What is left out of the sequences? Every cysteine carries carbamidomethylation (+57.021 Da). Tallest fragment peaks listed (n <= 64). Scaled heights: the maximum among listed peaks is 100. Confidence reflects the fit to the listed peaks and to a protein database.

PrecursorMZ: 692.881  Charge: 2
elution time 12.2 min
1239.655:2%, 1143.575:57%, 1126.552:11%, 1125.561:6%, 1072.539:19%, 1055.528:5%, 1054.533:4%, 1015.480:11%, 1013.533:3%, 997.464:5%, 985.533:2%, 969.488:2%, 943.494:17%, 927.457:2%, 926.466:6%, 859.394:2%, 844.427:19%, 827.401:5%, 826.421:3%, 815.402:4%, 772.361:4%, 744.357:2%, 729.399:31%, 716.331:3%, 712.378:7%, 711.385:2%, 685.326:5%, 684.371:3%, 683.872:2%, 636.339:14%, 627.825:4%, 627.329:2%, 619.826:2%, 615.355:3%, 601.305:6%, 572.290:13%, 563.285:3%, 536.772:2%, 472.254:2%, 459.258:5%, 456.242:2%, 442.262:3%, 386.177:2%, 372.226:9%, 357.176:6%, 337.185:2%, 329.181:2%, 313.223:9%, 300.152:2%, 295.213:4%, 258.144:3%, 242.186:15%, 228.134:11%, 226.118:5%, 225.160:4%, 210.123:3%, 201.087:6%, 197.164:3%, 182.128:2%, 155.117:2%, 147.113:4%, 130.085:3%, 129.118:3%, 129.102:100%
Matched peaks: 147.113 is y1 +K | 372.226 is y3 +PQ | 459.258 is y4 +S | 615.355 is y5 +R | 729.399 is y6 +N | 844.427 is y7 +D | 943.494 is y8 +V | 472.254 is y8^2 | 1072.539 is y9 +E | 536.772 is y9^2 | 1143.575 is y10 +A | 572.290 is y10^2 | 636.339 is y11^2 +K | 242.186 is b2 +LK | 313.223 is b3 +A | 442.262 is b4 +E | 1013.533 is b9 | 619.826 is b11^2 +PQ | 129.102 is y1-H2O | 130.085 is y1-NH3 | 258.144 is y2-NH3 | 711.385 is y6-H2O | 712.378 is y6-NH3 | 826.421 is y7-H2O | 827.401 is y7-NH3 | 926.466 is y8-NH3 | 1054.533 is y9-H2O | 1125.561 is y10-H2O | 1126.552 is y10-NH3 | 563.285 is y10-H2O^2 | 627.329 is y11-H2O^2 | 627.825 is y11-NH3^2 | 225.160 is b2-NH3 | 295.213 is b3-H2O | 683.872 is precursor-H2O^2 | 684.371 is precursor-NH3^2 | 201.087 is int AE | 226.118 is int PQ | 300.152 is int AEV | 329.181 is int KAE | 386.177 is int DNR | 1055.528 is y9-H2O isotope
Match: LKAEVDNRSPQK - very high
PTMs: none; Theoretical neutral mass: 1383.7470 Da; Explained intensity: 83%

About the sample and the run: Experimental condition: run type: standard. The technique used to fragment the peptides was HCD. The sample consists of synthetic peptides.